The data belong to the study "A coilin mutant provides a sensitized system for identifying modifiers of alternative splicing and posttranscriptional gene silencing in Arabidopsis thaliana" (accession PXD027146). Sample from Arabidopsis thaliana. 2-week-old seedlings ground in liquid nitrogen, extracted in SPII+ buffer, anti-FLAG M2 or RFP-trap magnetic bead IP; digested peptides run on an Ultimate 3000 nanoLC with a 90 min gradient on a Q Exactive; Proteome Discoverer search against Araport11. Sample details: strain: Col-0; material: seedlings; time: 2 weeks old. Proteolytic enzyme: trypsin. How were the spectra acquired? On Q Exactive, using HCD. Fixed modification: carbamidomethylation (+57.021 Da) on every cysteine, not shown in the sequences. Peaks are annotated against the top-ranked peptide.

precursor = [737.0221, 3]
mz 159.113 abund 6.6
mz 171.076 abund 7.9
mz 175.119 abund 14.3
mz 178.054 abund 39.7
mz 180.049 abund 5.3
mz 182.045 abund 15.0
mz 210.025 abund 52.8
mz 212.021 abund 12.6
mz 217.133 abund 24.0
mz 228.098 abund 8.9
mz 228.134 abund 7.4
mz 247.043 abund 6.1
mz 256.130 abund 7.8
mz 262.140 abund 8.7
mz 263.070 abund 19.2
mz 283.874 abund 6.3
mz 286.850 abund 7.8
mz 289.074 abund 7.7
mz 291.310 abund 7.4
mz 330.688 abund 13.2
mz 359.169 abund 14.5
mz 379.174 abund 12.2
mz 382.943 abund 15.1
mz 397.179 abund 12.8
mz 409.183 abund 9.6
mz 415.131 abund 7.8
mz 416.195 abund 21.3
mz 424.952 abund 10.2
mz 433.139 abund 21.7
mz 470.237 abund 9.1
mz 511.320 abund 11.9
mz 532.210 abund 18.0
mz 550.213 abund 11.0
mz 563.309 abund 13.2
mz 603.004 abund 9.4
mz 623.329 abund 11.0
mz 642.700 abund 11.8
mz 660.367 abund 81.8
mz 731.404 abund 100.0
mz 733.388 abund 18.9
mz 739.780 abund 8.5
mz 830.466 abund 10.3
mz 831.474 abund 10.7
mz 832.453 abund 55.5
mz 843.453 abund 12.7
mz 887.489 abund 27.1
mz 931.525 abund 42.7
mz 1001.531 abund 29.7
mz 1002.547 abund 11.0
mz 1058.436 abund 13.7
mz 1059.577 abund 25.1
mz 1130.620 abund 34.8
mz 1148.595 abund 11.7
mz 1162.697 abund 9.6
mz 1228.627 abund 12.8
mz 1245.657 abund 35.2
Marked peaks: y1 +R = 175.119, y5 = 563.309, y6 +P = 660.367, y6^2+ = 330.688, y7 +A = 731.404, y8 +V = 830.466, y9 +G = 887.489, y10 +N = 1001.531, y11 +F = 1148.595, y12 +P = 1245.657, y12^2+ = 623.329, b2 +DM[+15.9949] = 263.070, b5 +STV = 550.213, y12-17 = 1228.627, b4-18 = 433.139, b5-18 = 532.210, internal VQ = 228.134, internal PFN = 359.169, y8 iso1 = 831.474
Candidate peptides:
* DM[+15.9949]STVQNATPFNGVAPSTTVR, very strong
Mods: oxidation on M2; Molecular formula: C92H149N27O34S; Calculated monoisotopic mass: 2208.0481 Da; Mass error: -1.6 ppm; Matched intensity: 44%; Cleavages seen: 11 of 20; Order not fixed by the main ion series: D1-M2, S3-V5, Q6-T9, S17-V20